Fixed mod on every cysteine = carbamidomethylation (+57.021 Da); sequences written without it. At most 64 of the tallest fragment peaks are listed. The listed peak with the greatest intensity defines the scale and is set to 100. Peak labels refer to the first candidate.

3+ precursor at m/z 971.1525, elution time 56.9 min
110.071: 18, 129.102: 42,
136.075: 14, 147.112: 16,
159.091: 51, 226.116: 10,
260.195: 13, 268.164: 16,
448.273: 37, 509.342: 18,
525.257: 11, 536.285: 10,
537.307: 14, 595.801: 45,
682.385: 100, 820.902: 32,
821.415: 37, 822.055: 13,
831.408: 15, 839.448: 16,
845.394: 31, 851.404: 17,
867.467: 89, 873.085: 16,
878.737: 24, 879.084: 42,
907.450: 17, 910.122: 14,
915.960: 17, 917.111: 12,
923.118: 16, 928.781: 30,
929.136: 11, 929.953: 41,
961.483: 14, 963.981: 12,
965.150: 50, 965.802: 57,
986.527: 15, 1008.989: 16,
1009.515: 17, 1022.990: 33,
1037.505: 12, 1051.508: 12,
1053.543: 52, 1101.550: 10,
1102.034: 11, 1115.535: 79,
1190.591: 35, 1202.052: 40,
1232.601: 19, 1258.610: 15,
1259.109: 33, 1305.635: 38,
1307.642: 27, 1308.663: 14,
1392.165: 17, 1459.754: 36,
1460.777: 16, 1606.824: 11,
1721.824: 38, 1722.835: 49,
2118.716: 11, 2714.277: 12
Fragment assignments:
147.112 → y1 +K
260.195 → y2 +I
448.273 → y4 +ST
682.385 → y6 +PH
867.467 → y8 +GQ
1053.543 → y9 +W
1190.591 → y10 +H
595.801 → y10^2
1305.635 → y11 +D
831.408 → y14^2 +GWL
1202.052 → y20^2
1258.610 → y21^2 +I
1392.165 → y24^2 +GPL
509.342 → b5
839.448 → b8 +NSE
986.527 → b9 +F
1307.642 → b12 +YTG
1606.824 → b14 +WL
1721.824 → b15 +D
929.953 → b16^2 +H
1022.990 → b17^2 +W
1051.508 → b18^2 +G
1115.535 → b19^2 +Q
1232.601 → b21^2 +PH
129.102 → y1-H2O
965.150 → precursor-H2O^3
226.116 → internal QP
268.164 → internal GPL
110.071 → imm. H
136.075 → imm. Y
159.091 → imm. W
1259.109 → y21^2 iso1
1722.835 → b15 iso1
Best candidate: KGPLINSEFYTGWLDHWGQPHSTIK [confident, 99%]
Formula: C136H195N35O37
Calculated monoisotopic mass: 2910.4453 Da
Precursor error: -3.3 ppm
Intensity explained: 65%
Backbone bonds with an ion: 16 of 24
Source protein: Beta-galactosidase (GLB1, P16278)
Position in protein: 261-285
Precursor neutral mass: 2910.436 Da
Order taken from the database: G2-L4, N6-E8, Y10-T11, W13-L14, P20-H21, S22-T23

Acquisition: The sample originates from Homo sapiens. MS/MS fragmentation: HCD.